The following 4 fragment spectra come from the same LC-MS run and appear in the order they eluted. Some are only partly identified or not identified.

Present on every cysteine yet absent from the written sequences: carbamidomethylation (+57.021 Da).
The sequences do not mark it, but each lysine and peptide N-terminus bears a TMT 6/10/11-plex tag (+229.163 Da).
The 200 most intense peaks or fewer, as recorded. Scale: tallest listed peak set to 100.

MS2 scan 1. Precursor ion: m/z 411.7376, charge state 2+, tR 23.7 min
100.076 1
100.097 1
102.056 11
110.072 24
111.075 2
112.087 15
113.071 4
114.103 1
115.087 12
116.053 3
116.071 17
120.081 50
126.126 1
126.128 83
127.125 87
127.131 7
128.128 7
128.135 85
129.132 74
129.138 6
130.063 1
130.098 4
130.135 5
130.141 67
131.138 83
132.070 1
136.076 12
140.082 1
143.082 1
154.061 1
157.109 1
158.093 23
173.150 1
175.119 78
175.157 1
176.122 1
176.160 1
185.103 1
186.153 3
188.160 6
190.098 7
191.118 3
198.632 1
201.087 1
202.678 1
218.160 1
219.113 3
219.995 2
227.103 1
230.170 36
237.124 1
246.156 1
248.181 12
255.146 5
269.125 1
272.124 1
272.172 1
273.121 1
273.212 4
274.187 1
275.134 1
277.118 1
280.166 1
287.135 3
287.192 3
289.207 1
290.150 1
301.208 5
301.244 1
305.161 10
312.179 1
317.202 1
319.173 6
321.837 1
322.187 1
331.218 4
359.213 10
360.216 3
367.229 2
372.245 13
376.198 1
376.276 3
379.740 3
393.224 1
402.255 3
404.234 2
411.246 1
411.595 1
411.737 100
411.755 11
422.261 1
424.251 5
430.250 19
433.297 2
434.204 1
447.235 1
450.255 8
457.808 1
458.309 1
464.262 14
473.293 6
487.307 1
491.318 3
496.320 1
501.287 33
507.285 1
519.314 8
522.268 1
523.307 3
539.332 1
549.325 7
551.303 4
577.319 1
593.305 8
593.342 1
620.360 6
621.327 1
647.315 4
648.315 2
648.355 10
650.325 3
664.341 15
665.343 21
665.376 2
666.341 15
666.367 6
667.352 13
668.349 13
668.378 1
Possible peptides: unknown

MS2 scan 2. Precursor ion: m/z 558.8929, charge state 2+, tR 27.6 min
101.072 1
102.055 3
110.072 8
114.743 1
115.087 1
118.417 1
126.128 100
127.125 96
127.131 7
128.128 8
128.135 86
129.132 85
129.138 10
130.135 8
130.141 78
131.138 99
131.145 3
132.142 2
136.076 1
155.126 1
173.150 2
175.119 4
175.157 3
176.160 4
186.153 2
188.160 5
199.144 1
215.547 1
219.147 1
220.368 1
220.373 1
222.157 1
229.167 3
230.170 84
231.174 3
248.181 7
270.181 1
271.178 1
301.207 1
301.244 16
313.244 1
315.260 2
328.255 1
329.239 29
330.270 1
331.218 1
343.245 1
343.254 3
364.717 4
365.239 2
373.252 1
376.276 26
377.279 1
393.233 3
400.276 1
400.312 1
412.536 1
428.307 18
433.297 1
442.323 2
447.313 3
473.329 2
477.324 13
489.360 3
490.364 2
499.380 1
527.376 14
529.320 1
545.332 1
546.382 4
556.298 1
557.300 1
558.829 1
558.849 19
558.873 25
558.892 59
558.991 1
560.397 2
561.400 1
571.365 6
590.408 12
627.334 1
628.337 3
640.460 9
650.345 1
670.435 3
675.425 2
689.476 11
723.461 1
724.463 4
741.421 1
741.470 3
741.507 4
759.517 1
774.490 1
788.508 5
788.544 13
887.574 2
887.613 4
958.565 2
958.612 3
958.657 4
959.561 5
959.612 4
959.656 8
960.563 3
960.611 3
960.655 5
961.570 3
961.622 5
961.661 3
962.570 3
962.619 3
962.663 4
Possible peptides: no confident match

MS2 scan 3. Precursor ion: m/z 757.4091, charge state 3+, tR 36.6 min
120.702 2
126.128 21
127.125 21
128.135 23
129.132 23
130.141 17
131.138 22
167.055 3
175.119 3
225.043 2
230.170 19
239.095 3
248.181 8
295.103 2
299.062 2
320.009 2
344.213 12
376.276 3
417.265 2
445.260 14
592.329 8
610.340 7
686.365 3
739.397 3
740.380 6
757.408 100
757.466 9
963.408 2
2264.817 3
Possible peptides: unidentified

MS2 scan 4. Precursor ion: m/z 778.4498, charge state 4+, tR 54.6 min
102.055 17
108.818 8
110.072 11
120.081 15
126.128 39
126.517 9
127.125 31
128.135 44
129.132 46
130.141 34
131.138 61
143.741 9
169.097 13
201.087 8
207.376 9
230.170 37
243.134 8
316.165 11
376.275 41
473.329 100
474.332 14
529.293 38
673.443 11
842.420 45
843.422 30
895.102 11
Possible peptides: no peptide assigned

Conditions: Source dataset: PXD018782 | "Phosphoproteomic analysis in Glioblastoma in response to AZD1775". Species of origin: Homo sapiens. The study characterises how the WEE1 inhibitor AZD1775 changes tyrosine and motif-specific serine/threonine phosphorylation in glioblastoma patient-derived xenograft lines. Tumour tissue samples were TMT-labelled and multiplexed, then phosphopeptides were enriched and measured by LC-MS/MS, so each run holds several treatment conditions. Digestion was done with trypsin. The spectra were recorded with HCD fragmentation.